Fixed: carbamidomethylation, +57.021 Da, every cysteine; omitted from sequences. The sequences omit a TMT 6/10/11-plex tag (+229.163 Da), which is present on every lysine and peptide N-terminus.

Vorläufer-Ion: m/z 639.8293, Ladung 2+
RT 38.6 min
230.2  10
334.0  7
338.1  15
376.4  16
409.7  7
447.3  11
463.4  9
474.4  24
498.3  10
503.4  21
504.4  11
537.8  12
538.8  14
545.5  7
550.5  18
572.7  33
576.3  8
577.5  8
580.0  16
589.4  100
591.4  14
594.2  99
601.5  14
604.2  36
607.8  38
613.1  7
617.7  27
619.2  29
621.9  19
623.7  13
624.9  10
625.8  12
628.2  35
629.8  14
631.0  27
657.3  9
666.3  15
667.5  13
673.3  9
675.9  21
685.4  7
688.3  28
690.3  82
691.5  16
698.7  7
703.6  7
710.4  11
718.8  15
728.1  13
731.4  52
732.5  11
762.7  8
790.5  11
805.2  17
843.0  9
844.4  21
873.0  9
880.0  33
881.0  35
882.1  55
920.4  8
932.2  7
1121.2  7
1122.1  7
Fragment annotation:
474.4	b2
589.4	b3
591.4	y5
631.0	parent-H2O++
673.3	y6-NH3
688.3	b4
690.3	y6
691.5	y6 isotope
805.2	y7
920.4	y8
932.2	b6
Match: EDDVPFTAR
Assignment confidence: 0.98
Formula: C53[13C]4H88N13[15N]O19
Matched intensity: 26%
Bond coverage: 5 of 8
From protein: GATOR1 complex protein NPRL3 (NPRL3, Q12980)
Residues: 425-433

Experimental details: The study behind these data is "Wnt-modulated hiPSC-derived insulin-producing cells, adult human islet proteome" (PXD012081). Sample from Homo sapiens. Sample details: run type: fraction series; material: hiPSC-derived pancreatic endocrine cells and adult pancreatic islets (mixed in TMT pool); extract: basic pH reversed-phase peptide fraction. Proteolysis was carried out with trypsin. Instrument = Orbitrap Fusion; fragmentation = CID. Fragment masses are of low resolution, good to about 0.5 m/z.